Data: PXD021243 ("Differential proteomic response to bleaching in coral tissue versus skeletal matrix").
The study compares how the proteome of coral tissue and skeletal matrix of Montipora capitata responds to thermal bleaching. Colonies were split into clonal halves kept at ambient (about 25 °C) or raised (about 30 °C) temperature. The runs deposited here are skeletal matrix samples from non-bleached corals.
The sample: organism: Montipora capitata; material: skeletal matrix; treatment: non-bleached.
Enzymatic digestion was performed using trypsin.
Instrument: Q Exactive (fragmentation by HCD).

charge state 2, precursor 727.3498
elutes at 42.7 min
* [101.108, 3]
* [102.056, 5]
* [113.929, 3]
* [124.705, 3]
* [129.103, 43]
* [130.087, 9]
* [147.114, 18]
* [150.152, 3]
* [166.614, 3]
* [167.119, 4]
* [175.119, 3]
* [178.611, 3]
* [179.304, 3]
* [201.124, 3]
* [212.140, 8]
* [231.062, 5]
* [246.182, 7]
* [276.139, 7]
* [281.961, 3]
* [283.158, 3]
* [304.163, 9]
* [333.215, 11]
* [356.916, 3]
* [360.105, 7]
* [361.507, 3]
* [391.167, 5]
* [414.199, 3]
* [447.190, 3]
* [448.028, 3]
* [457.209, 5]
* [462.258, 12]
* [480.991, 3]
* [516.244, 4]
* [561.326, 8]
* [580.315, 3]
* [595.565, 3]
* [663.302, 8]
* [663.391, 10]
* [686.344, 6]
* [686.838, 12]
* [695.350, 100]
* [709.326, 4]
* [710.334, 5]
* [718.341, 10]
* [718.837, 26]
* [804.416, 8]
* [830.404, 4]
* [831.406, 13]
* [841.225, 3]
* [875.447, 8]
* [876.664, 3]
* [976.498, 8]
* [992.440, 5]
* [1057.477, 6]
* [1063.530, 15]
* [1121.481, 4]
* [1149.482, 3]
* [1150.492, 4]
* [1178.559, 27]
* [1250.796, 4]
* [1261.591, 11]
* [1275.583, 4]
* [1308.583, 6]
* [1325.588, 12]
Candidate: KM[Oxidation]DSTANEVESVK [confident, 99%]
Chemical formula: C58H100N16O25S
Share of listed intensity explained: 70%
Neutral mass: 1452.685 Da
Order taken from the database: N7-E8
Peaks accounted for: y1 = 147.114, y2 = 246.182, y3 = 333.215, y4 = 462.258, y5 = 561.326, y7 = 804.416, y8 = 875.447, y9 = 976.498, y10 = 1063.530, y11 = 1178.559, y12 = 1325.588, y12²⁺ = 663.302, b2 = 276.139, b3 = 391.167, b8²⁺ = 447.190, b9 = 992.440, b10 = 1121.481, y1-H2O = 129.103, y1-NH3 = 130.087, y12-CH4SO = 1261.591, b2-CH4SO = 212.140, b4-CH4SO = 414.199, a1 = 101.108, precursor-CH4SO²⁺ = 695.350, precursor-H2O²⁺ = 718.341, precursor-NH3²⁺ = 718.837, imm(E) = 102.056